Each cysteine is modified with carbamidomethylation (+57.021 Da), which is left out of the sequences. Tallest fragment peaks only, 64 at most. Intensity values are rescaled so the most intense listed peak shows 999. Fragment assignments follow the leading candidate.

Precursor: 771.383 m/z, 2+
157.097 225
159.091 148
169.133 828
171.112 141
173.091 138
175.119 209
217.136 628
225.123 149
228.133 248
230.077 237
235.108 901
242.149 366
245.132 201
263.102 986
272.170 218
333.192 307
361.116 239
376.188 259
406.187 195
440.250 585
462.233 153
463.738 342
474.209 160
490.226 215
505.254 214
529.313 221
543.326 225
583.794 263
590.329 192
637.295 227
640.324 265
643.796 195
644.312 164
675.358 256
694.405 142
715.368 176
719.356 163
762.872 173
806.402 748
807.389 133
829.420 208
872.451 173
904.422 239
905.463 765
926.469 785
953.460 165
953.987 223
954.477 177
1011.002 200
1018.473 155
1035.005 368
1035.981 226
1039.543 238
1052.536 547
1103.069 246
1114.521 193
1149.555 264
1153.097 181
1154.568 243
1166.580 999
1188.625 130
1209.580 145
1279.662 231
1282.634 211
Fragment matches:
159.091: imm(W)
235.108: a2+
263.102: b2+
333.192: y2+
376.188: b3+
462.233: y3+
490.226: b4+
583.794: y9++
590.329: y4+
637.295: b5+
762.872: parent-NH3++
806.402: y6+
905.463: y7+
1052.536: y8+
1149.555: y9-NH3+
1166.580: y9+
1209.580: b10+
1279.662: y10+
Leading candidate: DFINFVSEKEWK
Confidence: 0.99
PTMs: none | Chemical formula: C73H104N16O21 | Theoretical neutral mass: 1540.7562 Da | Explained intensity: 39% | Backbone bonds with an ion: 8 of 11 | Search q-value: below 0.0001 | Source protein: Thioredoxin-related transmembrane protein 1 (Tmx1, G3ILB1) | Species: Cricetulus griseus | Neutral mass: 1540.751 Da | Residues whose order the peaks leave open: D1-F2, S7-E8, W11-K12
Probable co-eluting peptide: SPPTVLVICGPGNNGGDGLVCAR [z=3] - y1+ 175.119, y3+ 406.187, y4+ 505.254, y6+ 675.358, y9+ 904.422, y10+ 1018.473

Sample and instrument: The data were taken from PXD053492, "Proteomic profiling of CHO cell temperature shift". The sample analysed here came from Cricetulus griseus. Conditions of this sample: strain: CHO-K1 (monoclonal antibody producing); material: cells; medium: SFM-II; treatment: 37 °C (no shift). Protease for the digest: trypsin. The spectra come from Orbitrap Eclipse, and fragmentation was by HCD.